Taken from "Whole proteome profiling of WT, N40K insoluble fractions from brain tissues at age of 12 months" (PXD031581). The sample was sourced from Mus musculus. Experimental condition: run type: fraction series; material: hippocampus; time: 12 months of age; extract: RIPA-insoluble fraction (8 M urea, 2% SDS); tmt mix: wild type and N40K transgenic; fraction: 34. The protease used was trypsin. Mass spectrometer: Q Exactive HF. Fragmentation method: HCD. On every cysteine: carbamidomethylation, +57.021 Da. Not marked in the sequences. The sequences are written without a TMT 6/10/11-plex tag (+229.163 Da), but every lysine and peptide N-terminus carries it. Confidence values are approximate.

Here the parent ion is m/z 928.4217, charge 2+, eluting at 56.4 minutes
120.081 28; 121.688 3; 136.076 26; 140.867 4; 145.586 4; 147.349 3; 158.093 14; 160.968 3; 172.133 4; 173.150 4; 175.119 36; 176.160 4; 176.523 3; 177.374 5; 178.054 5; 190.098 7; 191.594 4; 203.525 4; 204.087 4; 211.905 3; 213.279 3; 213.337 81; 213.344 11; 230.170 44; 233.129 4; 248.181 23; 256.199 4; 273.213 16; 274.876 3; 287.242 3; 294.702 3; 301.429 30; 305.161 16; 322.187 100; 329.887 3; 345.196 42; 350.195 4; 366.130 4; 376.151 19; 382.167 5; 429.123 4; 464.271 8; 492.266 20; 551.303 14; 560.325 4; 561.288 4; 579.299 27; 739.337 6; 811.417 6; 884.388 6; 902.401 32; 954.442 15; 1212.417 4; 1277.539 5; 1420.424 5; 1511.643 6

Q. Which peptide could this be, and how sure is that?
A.
* DFSPYDYSQSDFR, near certain, 99%

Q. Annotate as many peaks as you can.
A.
y1	175.12
y2	322.19
y6	739.34
y7	902.40
y10	1277.54
y12	1511.64
b1	345.20
b2	492.27
b3	579.30
b6	954.44
y1-NH3	158.09
y2-NH3	305.16
y7-H2O	884.39
b3-H2O	561.29
a2	464.27
a3	551.30
int. DYS	366.13
int. PYD	376.15
imm F	120.08
imm Y	136.08
whole tag	230.17

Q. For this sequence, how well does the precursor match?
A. Theoretical m/z 928.4205; mass error +1.3 ppm.